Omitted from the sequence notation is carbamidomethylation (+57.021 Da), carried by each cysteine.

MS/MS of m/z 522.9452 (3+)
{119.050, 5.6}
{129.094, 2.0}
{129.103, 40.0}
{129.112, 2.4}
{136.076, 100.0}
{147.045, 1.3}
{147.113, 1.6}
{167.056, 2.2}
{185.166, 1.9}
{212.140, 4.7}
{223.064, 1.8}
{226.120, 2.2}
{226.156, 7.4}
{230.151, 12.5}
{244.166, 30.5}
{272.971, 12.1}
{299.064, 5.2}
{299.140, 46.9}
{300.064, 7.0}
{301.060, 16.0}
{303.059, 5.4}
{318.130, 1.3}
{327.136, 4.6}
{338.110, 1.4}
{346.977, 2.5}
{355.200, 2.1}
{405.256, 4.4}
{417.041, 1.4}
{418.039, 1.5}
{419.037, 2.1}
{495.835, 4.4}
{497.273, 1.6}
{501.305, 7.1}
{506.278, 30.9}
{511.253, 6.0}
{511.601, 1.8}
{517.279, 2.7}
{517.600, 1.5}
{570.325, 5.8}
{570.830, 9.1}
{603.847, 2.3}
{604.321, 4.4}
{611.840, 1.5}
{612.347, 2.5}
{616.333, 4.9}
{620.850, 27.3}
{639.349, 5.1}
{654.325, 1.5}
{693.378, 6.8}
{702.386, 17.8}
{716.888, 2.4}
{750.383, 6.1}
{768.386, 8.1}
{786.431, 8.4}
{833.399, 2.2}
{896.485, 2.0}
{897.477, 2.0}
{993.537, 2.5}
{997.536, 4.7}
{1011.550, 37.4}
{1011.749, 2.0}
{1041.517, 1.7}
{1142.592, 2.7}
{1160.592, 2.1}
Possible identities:
1) YYTKPQGLDKEPK (0.99)
Modifications: none
Molecular formula: C72H111N17O22
Monoisotopic mass: 1565.8090 Da
Error: +3.1 ppm
Intensity explained: 75%
Cleavages seen: 9 of 12
Marked peaks: 129.103 (y1-H2O), 136.076 (imm Y), 147.113 (y1), 212.140 (TK-H2O internal), 226.120 (PQ internal), 226.156 (y2-H2O), 230.151 (TK internal), 244.166 (y2), 299.140 (a2), 327.136 (b2), 355.200 (y3-H2O), 497.273 (y9-H2O^2+), 501.305 (y4), 506.278 (y9^2+), 511.253 (PQGLD internal), 570.325 (y10^2+), 611.840 (y11-H2O^2+), 616.333 (y5), 620.850 (y11^2+), 639.349 (PQGLDK internal), 693.378 (y12-H2O^2+), 702.386 (y12^2+), 786.431 (y7), 896.485 (y8-H2O), 897.477 (y8-NH3), 993.537 (y9-H2O), 1011.550 (y9)

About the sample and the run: Source organism: Homo sapiens. Spectra were acquired by HCD fragmentation.